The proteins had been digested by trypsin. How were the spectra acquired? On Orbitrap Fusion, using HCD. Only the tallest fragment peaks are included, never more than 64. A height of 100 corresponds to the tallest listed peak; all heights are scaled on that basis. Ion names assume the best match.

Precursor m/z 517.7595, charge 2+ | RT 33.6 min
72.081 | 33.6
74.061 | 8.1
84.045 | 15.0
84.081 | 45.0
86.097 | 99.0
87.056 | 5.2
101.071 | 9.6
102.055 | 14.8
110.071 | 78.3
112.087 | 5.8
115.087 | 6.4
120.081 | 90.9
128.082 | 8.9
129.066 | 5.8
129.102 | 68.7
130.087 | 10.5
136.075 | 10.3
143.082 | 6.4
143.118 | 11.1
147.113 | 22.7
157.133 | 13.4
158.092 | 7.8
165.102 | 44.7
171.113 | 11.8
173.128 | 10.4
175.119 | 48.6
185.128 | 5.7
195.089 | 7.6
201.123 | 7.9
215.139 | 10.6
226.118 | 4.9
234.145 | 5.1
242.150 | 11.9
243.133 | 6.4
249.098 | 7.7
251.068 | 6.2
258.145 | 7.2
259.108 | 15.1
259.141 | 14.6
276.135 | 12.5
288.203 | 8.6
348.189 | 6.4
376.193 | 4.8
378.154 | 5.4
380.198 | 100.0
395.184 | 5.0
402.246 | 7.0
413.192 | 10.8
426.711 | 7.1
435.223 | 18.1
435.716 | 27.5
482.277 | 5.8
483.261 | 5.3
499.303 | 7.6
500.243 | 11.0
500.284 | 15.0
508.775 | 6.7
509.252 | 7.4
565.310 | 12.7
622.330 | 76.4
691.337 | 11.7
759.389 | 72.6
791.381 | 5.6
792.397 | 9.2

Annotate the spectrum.
380.20 = y6++, 86.10 = immonium L/I, 120.08 = immonium F, 110.07 = immonium H, 622.33 = y5, 759.39 = y6, 175.12 = y1, 435.72 = y7-NH3++, 259.11 = b2-NH3, 84.05 = immonium Q-NH3, 565.31 = y4, 276.14 = b2, 413.19 = b3, 136.08 = immonium Y, 101.07 = immonium Q, 288.20 = y2, 158.09 = y1-NH3, 195.09 = int HG, 509.25 = precursor-NH3++, 402.25 = y3, 112.09 = immonium R-NH3, 87.06 = immonium N, 395.18 = b3-H2O

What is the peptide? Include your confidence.
1) FQHGYNLR (99%)

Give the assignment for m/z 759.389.
The ion at m/z 759.389 is y6, corresponding to the last 6 residues (HGYNLR), charge 1+.